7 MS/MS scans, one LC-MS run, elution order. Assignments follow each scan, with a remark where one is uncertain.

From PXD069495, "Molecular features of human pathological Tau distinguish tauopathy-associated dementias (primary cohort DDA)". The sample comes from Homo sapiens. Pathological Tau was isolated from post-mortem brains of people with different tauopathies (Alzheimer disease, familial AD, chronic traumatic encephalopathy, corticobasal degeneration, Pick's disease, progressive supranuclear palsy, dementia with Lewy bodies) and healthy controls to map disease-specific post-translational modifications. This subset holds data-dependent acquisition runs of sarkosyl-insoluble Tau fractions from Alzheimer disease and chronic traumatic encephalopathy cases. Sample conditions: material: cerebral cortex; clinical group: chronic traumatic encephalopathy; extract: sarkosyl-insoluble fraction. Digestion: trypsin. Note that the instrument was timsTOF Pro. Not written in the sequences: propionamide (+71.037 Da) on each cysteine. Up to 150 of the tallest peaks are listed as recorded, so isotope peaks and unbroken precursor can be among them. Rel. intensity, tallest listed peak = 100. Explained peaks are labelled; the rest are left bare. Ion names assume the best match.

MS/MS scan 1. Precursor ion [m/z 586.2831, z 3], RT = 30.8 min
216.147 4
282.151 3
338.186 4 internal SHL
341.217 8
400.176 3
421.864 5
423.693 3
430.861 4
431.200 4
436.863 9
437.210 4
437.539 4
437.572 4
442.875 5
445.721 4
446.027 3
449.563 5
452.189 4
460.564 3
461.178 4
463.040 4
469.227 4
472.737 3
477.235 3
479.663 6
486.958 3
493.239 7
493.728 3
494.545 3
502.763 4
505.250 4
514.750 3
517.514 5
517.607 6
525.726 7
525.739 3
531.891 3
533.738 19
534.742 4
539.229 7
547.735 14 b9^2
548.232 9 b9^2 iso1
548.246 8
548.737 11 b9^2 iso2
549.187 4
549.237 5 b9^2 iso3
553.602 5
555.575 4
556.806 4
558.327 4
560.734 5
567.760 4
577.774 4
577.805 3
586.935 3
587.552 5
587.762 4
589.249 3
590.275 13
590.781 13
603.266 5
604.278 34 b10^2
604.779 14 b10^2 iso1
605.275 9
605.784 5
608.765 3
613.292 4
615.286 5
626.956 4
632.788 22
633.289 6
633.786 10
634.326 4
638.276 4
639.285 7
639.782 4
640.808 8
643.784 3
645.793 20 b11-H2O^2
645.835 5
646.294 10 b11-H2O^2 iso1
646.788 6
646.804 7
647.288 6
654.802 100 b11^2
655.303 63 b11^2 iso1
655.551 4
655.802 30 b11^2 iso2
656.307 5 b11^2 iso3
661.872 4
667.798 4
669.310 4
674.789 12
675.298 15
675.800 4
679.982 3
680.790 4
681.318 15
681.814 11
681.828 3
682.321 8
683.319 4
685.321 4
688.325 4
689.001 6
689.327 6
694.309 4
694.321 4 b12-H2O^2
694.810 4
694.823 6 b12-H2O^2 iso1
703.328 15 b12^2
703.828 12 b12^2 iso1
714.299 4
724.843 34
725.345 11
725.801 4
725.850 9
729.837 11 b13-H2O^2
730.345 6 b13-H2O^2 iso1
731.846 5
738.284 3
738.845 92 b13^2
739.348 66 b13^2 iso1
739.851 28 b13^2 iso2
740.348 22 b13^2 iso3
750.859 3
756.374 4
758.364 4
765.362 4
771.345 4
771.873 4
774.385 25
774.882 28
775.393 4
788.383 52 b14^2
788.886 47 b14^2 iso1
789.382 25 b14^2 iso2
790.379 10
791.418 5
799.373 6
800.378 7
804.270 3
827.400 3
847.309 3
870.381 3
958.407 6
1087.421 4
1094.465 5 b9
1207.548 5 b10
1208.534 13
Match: KHNNCMASHLTPAVY (tentative)

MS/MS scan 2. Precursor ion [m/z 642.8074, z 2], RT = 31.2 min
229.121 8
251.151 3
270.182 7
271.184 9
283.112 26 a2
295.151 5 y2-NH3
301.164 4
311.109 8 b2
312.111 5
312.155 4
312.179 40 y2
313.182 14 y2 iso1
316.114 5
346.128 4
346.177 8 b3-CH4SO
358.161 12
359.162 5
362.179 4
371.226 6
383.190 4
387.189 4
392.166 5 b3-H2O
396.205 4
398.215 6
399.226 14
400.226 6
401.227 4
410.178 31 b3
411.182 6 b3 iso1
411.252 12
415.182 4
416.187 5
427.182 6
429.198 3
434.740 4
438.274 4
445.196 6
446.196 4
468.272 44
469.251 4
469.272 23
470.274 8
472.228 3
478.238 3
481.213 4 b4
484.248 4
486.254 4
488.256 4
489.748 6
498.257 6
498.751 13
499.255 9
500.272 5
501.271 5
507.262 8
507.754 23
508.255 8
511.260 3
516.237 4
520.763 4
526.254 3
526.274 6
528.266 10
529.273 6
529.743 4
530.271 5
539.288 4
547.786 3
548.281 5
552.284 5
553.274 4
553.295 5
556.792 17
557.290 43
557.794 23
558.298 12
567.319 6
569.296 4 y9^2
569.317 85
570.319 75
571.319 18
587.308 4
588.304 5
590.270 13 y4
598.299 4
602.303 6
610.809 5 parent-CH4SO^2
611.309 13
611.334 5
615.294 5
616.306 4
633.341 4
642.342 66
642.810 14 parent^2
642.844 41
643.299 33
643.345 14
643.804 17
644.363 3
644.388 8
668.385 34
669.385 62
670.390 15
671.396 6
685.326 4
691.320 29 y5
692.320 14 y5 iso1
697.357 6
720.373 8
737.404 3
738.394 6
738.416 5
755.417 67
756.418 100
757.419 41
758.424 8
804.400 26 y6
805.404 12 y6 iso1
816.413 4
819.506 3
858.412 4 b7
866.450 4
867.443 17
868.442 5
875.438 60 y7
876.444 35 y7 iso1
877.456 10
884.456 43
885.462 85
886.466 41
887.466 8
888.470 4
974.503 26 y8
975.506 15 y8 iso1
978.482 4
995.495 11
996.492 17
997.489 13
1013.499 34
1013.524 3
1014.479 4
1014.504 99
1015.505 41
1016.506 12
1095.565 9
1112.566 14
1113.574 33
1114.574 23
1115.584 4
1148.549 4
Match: M[+15.9949]YVALTYDHR (firm)
Modifications: oxidation on M1
Matched intensity: 18%
Cleavages seen: 8 of 9
Taxon: Homo sapiens

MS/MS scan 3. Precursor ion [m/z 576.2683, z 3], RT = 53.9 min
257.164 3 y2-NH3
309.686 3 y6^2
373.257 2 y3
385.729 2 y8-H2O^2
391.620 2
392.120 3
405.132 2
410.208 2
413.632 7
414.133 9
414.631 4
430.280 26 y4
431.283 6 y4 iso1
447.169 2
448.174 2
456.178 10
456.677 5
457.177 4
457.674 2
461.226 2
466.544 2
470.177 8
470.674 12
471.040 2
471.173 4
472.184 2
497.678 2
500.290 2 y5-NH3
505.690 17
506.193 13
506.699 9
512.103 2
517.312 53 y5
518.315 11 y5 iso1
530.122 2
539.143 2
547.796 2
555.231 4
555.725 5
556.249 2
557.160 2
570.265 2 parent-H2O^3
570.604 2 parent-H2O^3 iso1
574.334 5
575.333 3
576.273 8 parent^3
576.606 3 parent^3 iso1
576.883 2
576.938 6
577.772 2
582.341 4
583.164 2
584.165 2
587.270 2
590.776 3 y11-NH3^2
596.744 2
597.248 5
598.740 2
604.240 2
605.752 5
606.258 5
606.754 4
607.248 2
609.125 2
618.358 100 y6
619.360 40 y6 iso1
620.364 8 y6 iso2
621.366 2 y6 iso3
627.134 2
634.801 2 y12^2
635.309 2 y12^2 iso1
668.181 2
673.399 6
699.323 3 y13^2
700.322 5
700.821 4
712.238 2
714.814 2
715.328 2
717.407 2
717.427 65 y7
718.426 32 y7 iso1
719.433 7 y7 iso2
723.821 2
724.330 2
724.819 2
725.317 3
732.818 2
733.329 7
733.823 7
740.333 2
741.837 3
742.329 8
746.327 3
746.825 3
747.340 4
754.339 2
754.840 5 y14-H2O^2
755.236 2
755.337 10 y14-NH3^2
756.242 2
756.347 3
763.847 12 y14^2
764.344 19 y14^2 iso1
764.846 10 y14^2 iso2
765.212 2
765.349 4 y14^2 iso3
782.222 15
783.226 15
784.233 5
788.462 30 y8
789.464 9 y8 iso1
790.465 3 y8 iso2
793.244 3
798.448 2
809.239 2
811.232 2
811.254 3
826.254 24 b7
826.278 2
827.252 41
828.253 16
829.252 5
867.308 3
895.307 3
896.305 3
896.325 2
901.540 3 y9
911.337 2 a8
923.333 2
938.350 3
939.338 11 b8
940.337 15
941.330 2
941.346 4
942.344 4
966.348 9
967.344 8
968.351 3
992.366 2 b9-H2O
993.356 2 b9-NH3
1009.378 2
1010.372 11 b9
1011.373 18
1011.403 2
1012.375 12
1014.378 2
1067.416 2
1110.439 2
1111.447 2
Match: TVEEAENIAVTSGVVR with an iron(III) ion in place of three protons (+52.911 Da); the site is not settled (good)
Taxon: Homo sapiens

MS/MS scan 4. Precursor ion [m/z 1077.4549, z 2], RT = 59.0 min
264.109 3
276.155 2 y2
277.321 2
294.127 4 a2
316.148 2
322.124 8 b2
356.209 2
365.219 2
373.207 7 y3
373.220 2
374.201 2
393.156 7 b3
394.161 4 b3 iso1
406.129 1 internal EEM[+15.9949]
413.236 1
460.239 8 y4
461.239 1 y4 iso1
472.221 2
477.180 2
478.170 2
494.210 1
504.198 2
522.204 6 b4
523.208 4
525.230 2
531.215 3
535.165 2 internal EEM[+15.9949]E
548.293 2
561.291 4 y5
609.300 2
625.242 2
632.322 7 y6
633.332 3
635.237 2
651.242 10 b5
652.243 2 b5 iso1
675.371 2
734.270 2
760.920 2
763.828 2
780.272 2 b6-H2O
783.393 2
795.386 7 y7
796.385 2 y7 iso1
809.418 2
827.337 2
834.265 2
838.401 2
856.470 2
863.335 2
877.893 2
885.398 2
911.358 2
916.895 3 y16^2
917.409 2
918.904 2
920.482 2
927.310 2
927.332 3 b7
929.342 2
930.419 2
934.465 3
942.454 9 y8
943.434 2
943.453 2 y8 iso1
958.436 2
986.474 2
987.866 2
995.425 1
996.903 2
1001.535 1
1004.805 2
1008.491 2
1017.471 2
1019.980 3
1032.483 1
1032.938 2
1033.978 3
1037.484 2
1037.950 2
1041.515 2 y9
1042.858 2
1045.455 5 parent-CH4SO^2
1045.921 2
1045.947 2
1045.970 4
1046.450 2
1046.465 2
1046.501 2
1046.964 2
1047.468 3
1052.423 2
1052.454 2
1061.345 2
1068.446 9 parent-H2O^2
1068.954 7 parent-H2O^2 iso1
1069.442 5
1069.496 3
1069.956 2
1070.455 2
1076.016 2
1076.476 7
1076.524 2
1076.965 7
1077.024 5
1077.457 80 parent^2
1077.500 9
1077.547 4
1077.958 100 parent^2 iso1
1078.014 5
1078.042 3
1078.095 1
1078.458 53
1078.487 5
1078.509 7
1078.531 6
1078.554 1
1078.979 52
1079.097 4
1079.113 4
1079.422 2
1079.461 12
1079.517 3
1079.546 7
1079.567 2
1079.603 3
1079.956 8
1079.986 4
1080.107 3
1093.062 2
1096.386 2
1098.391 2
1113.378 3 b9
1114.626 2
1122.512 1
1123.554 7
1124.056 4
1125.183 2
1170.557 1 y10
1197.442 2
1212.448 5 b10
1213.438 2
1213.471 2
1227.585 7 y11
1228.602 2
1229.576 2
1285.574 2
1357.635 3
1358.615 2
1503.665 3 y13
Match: CFAEEM[+15.9949]EGEVFYATSPEK (firm)
Modifications: oxidation on M6
Matched intensity: 44%
Cleavages seen: 14 of 17
Taxon: Homo sapiens

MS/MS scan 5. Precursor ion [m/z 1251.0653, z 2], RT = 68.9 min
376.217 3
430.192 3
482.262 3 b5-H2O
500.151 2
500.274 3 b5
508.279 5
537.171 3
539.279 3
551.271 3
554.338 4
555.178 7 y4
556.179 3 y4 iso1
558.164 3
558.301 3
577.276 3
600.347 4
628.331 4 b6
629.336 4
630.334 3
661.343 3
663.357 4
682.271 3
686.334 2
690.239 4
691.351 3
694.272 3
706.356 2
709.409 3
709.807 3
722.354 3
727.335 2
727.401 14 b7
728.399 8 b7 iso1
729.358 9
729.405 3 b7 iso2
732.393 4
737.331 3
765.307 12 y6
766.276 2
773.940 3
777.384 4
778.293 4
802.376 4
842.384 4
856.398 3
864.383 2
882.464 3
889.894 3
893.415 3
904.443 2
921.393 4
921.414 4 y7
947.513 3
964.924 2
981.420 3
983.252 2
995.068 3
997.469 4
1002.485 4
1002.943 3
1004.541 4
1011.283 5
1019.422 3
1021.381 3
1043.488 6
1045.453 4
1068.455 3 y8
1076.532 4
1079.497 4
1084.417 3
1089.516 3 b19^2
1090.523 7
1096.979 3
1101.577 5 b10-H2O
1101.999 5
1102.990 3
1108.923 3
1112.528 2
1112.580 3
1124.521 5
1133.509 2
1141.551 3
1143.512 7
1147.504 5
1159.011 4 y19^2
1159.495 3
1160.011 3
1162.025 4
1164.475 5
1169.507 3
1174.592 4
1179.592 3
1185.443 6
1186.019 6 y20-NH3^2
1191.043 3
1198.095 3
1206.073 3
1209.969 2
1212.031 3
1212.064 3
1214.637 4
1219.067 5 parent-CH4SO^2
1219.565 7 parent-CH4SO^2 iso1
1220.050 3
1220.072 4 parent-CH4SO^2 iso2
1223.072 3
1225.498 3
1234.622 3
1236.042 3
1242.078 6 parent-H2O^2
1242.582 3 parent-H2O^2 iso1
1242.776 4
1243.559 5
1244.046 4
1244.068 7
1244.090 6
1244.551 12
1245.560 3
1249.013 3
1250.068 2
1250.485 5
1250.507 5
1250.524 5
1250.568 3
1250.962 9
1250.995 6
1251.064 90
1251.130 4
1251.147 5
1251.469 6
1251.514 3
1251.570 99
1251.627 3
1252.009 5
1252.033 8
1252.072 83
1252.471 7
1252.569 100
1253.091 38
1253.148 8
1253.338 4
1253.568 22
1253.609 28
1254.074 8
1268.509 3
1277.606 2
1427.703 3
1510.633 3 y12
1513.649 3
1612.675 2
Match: IADISQVYTQNAEM[+15.9949]RPLGCCM (firm)
Modifications: oxidation on M14
Matched intensity: 10%
Cleavages seen: 10 of 20
Taxon: Homo sapiens

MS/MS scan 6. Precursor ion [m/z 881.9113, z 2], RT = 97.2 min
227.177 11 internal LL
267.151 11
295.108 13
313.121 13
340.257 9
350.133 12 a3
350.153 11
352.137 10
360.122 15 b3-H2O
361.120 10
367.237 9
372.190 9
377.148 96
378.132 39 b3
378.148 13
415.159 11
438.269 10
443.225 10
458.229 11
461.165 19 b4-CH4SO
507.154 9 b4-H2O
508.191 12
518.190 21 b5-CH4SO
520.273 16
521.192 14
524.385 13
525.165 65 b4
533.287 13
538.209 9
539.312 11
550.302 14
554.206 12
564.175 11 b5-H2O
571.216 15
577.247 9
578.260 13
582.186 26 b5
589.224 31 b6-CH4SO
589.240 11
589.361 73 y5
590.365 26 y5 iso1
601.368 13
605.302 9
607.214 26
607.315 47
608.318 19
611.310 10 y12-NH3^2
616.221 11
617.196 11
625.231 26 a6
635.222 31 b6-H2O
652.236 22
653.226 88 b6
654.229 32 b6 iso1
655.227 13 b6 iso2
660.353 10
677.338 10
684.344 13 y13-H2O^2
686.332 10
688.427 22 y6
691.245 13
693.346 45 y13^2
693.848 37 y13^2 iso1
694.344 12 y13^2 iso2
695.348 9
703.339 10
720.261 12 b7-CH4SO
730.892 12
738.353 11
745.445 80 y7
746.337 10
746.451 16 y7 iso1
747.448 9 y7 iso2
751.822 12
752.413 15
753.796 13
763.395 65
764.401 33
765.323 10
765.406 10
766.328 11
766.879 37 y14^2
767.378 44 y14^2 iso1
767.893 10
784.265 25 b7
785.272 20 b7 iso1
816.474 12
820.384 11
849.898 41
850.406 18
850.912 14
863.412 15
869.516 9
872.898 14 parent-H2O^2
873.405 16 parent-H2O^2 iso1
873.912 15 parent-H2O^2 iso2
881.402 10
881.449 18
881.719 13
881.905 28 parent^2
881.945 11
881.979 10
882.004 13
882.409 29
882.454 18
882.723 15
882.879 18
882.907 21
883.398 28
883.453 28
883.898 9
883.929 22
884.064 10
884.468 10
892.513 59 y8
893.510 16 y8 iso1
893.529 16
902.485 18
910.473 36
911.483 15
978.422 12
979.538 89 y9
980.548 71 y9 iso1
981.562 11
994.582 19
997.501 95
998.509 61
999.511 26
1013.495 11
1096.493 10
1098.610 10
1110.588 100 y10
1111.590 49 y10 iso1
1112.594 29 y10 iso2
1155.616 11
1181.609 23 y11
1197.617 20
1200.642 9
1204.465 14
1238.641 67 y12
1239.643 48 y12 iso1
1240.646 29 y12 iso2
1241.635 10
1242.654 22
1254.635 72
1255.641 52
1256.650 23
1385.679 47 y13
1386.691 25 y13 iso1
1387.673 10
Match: N[+0.9840]DFM[+15.9949]GAMSFGVSELLK (firm)
Modifications: deamidation on N1 and oxidation on M4
Matched intensity: 47%
Cleavages seen: 10 of 15
Taxon: Homo sapiens

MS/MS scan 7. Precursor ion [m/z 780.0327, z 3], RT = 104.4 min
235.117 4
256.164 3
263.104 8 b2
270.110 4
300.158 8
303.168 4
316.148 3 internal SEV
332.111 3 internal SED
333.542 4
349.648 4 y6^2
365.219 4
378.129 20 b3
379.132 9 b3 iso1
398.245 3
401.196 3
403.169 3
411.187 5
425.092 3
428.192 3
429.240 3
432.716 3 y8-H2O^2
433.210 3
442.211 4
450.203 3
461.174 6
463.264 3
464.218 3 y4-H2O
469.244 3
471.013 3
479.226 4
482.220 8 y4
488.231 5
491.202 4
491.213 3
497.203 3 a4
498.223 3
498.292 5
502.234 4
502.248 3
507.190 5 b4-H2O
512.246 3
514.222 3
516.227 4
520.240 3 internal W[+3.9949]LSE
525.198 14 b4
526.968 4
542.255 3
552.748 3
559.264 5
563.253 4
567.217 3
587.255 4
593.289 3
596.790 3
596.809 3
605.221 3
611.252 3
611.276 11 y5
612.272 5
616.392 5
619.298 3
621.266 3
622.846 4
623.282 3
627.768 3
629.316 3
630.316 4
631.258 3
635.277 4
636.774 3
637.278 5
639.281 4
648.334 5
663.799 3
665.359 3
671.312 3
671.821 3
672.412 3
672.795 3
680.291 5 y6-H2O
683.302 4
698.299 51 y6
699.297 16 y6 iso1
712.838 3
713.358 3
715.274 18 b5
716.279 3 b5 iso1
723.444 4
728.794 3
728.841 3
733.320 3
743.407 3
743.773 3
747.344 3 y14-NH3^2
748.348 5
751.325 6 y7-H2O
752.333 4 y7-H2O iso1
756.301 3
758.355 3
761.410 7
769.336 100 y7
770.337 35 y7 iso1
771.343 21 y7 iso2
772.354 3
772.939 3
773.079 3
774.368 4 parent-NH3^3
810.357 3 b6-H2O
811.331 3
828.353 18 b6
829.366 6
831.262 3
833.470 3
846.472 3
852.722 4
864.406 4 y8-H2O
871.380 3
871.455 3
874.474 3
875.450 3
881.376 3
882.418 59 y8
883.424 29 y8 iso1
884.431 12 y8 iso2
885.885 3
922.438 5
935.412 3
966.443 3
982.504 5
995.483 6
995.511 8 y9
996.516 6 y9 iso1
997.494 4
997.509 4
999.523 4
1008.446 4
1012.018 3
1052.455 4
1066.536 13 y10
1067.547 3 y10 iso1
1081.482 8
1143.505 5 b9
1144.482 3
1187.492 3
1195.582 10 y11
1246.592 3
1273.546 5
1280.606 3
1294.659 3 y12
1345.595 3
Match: DFDFW[+3.9949]LSEVEALLASEDYGK (good)
Modifications: oxidation to kynurenine on W5
Matched intensity: 57%
Cleavages seen: 14 of 19
Taxon: Homo sapiens